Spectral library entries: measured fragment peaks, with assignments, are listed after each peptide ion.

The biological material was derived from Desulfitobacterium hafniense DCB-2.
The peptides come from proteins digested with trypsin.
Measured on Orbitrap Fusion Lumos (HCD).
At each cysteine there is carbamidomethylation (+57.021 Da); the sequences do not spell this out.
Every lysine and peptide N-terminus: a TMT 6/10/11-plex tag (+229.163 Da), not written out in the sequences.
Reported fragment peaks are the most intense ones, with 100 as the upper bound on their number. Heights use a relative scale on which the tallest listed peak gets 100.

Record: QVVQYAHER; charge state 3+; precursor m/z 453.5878
101.072 | 9 [immonium Q]
110.072 | 18 [immonium H]
116.071 | 1
119.050 | 1
136.077 | 29 [immonium Y]
158.094 | 2 [y1-NH3]
165.622 | 2
166.062 | 1
173.151 | 2
175.120 | 26 [y1]
176.161 | 2
181.110 | 3 [AH-CO internal]
192.078 | 3
206.643 | 6
207.114 | 1
209.105 | 12 [AH internal]
215.156 | 5
221.115 | 11 [y3 2+]
226.120 | 1
228.136 | 2 [VQ internal]
230.172 | 11 [intact tag]
239.116 | 3 [HE-CO internal]
246.126 | 1
247.110 | 3
247.199 | 3
249.100 | 2 [HE-H2O internal]
256.634 | 4 [y4 2+]
264.136 | 1
264.691 | 2
267.111 | 8 [HE internal]
269.126 | 2
278.689 | 1
284.137 | 2
285.121 | 1
286.153 | 1 [y2-H2O]
287.137 | 3 [y2-NH3]
304.164 | 12 [y2]
313.210 | 1
330.237 | 14 [a1]
338.149 | 4 [AHE internal]
338.167 | 1 [y5 2+]
345.170 | 1
354.159 | 1
357.229 | 2
358.232 | 95 [b1]
363.180 | 1
372.169 | 6 [YAH internal]
381.191 | 2
389.160 | 2
393.191 | 2 [y6-H2O 2+]
393.684 | 2 [y6-NH3 2+]
406.187 | 3
424.197 | 10 [y3-NH3]
426.295 | 1
429.306 | 19 [a2]
441.224 | 23 [y3]
455.207 | 6
456.297 | 1
456.317 | 2
457.301 | 100 [b2]
483.202 | 5
495.235 | 5 [y4-NH3]
501.213 | 2 [YAHE internal]
512.261 | 31 [y4]
528.375 | 6 [a3]
556.370 | 42 [b3]
573.397 | 5
611.262 | 1
612.246 | 3
629.272 | 2
653.423 | 1
654.426 | 1
656.435 | 4 [a4]
658.299 | 4 [y5-NH3]
675.326 | 30 [y5]
684.430 | 20 [b4]
685.310 | 2
726.327 | 1
768.348 | 1
769.333 | 3
785.374 | 2 [y6-H2O]
786.359 | 19 [y6-NH3]
802.472 | 2
803.385 | 15 [y6]
819.499 | 1 [a5]
847.494 | 2 [b5]
902.453 | 3 [y7]
Chance of being right: 99%

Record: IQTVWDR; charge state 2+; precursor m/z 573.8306
101.072 | 3 [immonium Q]
112.088 | 4 [immonium R-NH3]
115.087 | 3
116.071 | 8
132.082 | 2
136.077 | 7
155.083 | 4
157.109 | 3 [y1-H2O]
158.057 | 3
158.093 | 13 [y1-NH3]
159.093 | 38 [immonium W]
160.145 | 3
173.151 | 6
175.120 | 100 [y1]
176.161 | 3
178.248 | 3
178.255 | 8
186.154 | 8
187.088 | 2
188.161 | 4
212.104 | 8
230.115 | 7
230.172 | 92 [intact tag]
233.130 | 3
242.152 | 2
255.110 | 3
273.121 | 12 [y2-NH3]
277.681 | 4
285.089 | 5
286.157 | 2
290.148 | 5 [y2]
301.246 | 4
302.115 | 6
311.173 | 6 [QTV-H2O internal]
315.261 | 21 [a1]
319.203 | 3
329.184 | 3 [QTV internal]
329.241 | 6
343.256 | 23 [b1]
360.283 | 3
376.278 | 25
403.212 | 4
403.713 | 4
424.164 | 3
442.175 | 11
443.320 | 3 [a2]
458.284 | 10
459.201 | 11 [y3-NH3]
471.316 | 27 [b2]
475.348 | 2
476.228 | 9 [y3]
528.338 | 8
539.342 | 13
540.346 | 13
541.759 | 6
544.369 | 10 [a3]
551.818 | 4
554.353 | 10 [b3-H2O]
559.333 | 5
564.826 | 4 [precursor-H2O 2+]
565.318 | 3 [precursor-NH3 2+]
599.411 | 3
621.349 | 5
623.354 | 5
627.407 | 4
636.395 | 5
637.399 | 9
643.438 | 10 [a4]
653.421 | 8 [b4-H2O]
671.432 | 32 [b4]
672.423 | 3
676.345 | 8 [y5]
693.417 | 8
694.420 | 12
735.391 | 5
736.394 | 10
786.393 | 5 [y6-H2O]
787.380 | 7 [y6-NH3]
795.430 | 4
796.433 | 4
804.404 | 24 [y6]
822.423 | 5
823.426 | 10
829.517 | 3 [a5]
843.482 | 3
857.512 | 7 [b5]
866.468 | 4
877.455 | 3
894.463 | 6
895.466 | 8
917.488 | 12
947.510 | 3
971.505 | 3
972.538 | 20 [b6]
974.512 | 8
988.526 | 16
988.629 | 4
989.526 | 28
991.535 | 63
991.633 | 3
Chance of being right: 95%

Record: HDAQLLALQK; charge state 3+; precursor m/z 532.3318
101.072 | 7 [immonium Q]
157.135 | 8 [LA-CO internal]
173.151 | 1
176.161 | 2
184.120 | 1 [b1 2+]
185.130 | 4 [LA internal]
199.182 | 2 [LL-CO internal]
205.641 | 1
214.157 | 1 [QL-CO internal]
227.178 | 2 [LL internal]
230.173 | 20 [intact tag]
241.634 | 11 [b2 2+]
242.152 | 3 [QL internal]
243.668 | 4
244.160 | 6 [y2-NH3 2+]
252.674 | 2 [y2 2+]
254.150 | 1
263.156 | 4
276.661 | 1
277.153 | 13 [b3 2+]
285.667 | 23
298.216 | 1 [LLA internal]
309.216 | 2 [y3 2+]
313.247 | 1
318.672 | 1
327.186 | 27
332.178 | 2 [b4-H2O 2+]
339.238 | 1 [a1]
340.682 | 2
341.183 | 100 [b4 2+]
367.233 | 7 [b1]
375.215 | 5
376.280 | 48 [y1]
383.729 | 9
388.721 | 1 [b5-H2O 2+]
389.213 | 2 [b5-NH3 2+]
397.726 | 33 [b5 2+]
440.271 | 1
454.269 | 3 [b6 2+]
482.262 | 20 [b2]
486.330 | 4 [y2-H2O]
487.314 | 16 [y2-NH3]
503.338 | 1
504.340 | 53 [y2]
525.305 | 2 [a3]
553.300 | 35 [b3]
570.327 | 5
582.388 | 1
600.399 | 1 [y3-NH3]
617.426 | 29 [y3]
653.365 | 8 [a4]
663.349 | 1 [b4-H2O]
671.437 | 2 [y4-NH3]
680.358 | 1
681.359 | 67 [b4]
688.463 | 32 [y4]
766.450 | 6 [a5]
794.445 | 24 [b5]
801.549 | 6 [y5]
879.535 | 1 [a6]
907.530 | 6 [b6]
978.568 | 4 [b7]
Chance of being right: 99%

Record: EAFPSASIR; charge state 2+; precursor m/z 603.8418
112.088 | 5 [immonium R-NH3]
115.087 | 5
116.071 | 13
120.081 | 18 [immonium F]
146.082 | 5
156.114 | 8
157.110 | 4 [y1-H2O]
158.093 | 23 [y1-NH3]
167.082 | 11
173.129 | 25
175.120 | 87 [y1]
176.161 | 5
178.254 | 43
180.406 | 4
185.093 | 7
186.154 | 7
188.161 | 10
191.119 | 5
201.124 | 5
230.172 | 74 [intact tag]
230.179 | 7
238.120 | 15 [PSA-H2O internal]
256.131 | 13 [PSA internal]
271.178 | 13 [y2-NH3]
272.125 | 4
276.133 | 5
287.193 | 14
288.205 | 9 [y2]
325.152 | 13
326.561 | 4
331.220 | 30 [a1]
343.163 | 14 [PSAS internal]
343.256 | 5
358.211 | 11 [y3-NH3]
359.215 | 45 [b1]
360.245 | 7
372.202 | 4
372.704 | 4
375.236 | 4 [y3]
381.709 | 5
388.242 | 19
402.258 | 15 [a2]
410.243 | 4
421.230 | 4
428.516 | 4
429.250 | 8 [y4-NH3]
430.253 | 56 [b2]
431.285 | 10
431.322 | 4
438.237 | 4
439.241 | 6
446.276 | 4 [y4]
447.277 | 4
459.280 | 16
476.306 | 4
510.238 | 4
510.268 | 4
533.307 | 4 [y5]
549.327 | 18 [a3]
553.320 | 4
559.343 | 10
577.322 | 74 [b3]
587.339 | 23
589.336 | 6
595.337 | 18
596.328 | 5
613.332 | 9 [y6-NH3]
614.337 | 17
630.361 | 27 [y6]
631.402 | 5
666.531 | 4
733.411 | 7 [a5]
743.398 | 11 [b5-H2O]
744.399 | 15
761.408 | 18 [b5]
762.410 | 22
777.428 | 8 [y7]
778.432 | 14
804.449 | 7 [a6]
805.452 | 10
832.447 | 13 [b6]
833.446 | 16
848.467 | 20 [y8]
849.470 | 54
892.486 | 8
901.467 | 8 [b7-H2O]
902.470 | 19
919.479 | 13 [b7]
920.481 | 24
959.735 | 4
960.500 | 4
977.508 | 6
978.514 | 25
1031.537 | 7
1032.531 | 16
1035.538 | 9
1048.549 | 10
1049.550 | 94
1050.551 | 100
1052.560 | 64
Chance of being right: 99%

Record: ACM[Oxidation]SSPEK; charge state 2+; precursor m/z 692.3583
133.044 | 1 [immonium C(cam)]
173.151 | 2
176.160 | 2
178.254 | 3
186.154 | 2
188.160 | 3
230.171 | 39 [intact tag]
230.178 | 2
273.214 | 9 [a1]
301.209 | 14 [b1]
344.252 | 4
370.231 | 2
376.278 | 16 [y1]
402.203 | 11
433.246 | 9 [a2]
444.248 | 1
445.247 | 2
448.255 | 1
461.241 | 12 [b2]
505.321 | 2 [y2]
516.283 | 3
535.289 | 1
544.278 | 5 [b3-CH4SO]
577.301 | 2
600.359 | 1
601.846 | 9
602.375 | 28 [y3]
603.315 | 4
608.827 | 3
617.832 | 22
631.311 | 8 [b4-CH4SO]
638.346 | 1
645.353 | 1
651.354 | 2
660.359 | 100 [precursor-CH4SO 2+]
684.846 | 5
689.407 | 14 [y4]
690.348 | 7
695.308 | 1 [b4]
700.332 | 3
718.343 | 14 [b5-CH4SO]
754.346 | 1 [a5]
776.440 | 10 [y5]
782.341 | 2 [b5]
784.407 | 3
833.461 | 11
859.477 | 7 [y6-CH4SO]
902.483 | 2
916.444 | 3
934.454 | 1
944.440 | 7 [b7-CH4SO]
962.451 | 5
1019.508 | 10 [y7-CH4SO]
1045.557 | 1
1076.531 | 1
1077.531 | 1
1090.546 | 9
1132.562 | 1
1144.567 | 3
1147.573 | 2
1161.584 | 21
1162.582 | 31
1164.592 | 16
1165.590 | 18
1225.581 | 2
1226.580 | 3
1228.590 | 2
Chance of being right: 99%

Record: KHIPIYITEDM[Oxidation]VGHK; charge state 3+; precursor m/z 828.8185
101.169 | 4
101.198 | 4
101.225 | 5
101.248 | 5
107.909 | 5
109.244 | 5
110.072 | 17 [immonium H]
114.710 | 5
121.348 | 7
133.683 | 7
136.515 | 6
136.842 | 6
140.450 | 6
155.344 | 6
167.094 | 8
178.250 | 100
178.257 | 28
183.150 | 18 [IP-CO internal]
192.064 | 7
211.145 | 24 [IP internal]
227.750 | 8
229.614 | 7
230.171 | 45 [intact tag]
242.974 | 8
265.588 | 8
274.757 | 9
279.936 | 8
286.278 | 7
290.594 | 8
294.219 | 14 [b1 2+]
307.277 | 7
348.752 | 40
362.750 | 77 [b2 2+]
374.209 | 22 [PIY internal]
376.278 | 54 [y1]
405.295 | 46
419.292 | 76 [b3 2+]
441.257 | 8
445.823 | 15
467.819 | 20 [b4 2+]
510.364 | 10
513.339 | 42 [y2]
524.362 | 47 [b5 2+]
540.695 | 8
559.437 | 17 [a1]
570.360 | 60 [y3]
576.207 | 9
587.432 | 39 [b1]
591.894 | 11
592.398 | 16
605.391 | 10
605.894 | 38 [b6 2+]
662.434 | 13 [b7 2+]
669.430 | 21 [y4]
696.499 | 14 [a2]
703.954 | 10 [b8-H2O 2+]
724.492 | 63 [b2]
752.466 | 24 [y5-CH4SO]
776.351 | 8
776.497 | 11
809.585 | 15 [a3]
834.994 | 20 [b10 2+]
837.578 | 45 [b3]
867.489 | 9 [y6-CH4SO]
914.136 | 11
918.629 | 9
996.537 | 18 [y7-CH4SO]
1097.587 | 37 [y8-CH4SO]
1176.641 | 9
1210.780 | 8 [b6]
1300.559 | 9
1361.880 | 10
1375.996 | 10
1583.875 | 10 [y12-CH4SO]
Chance of being right: 99%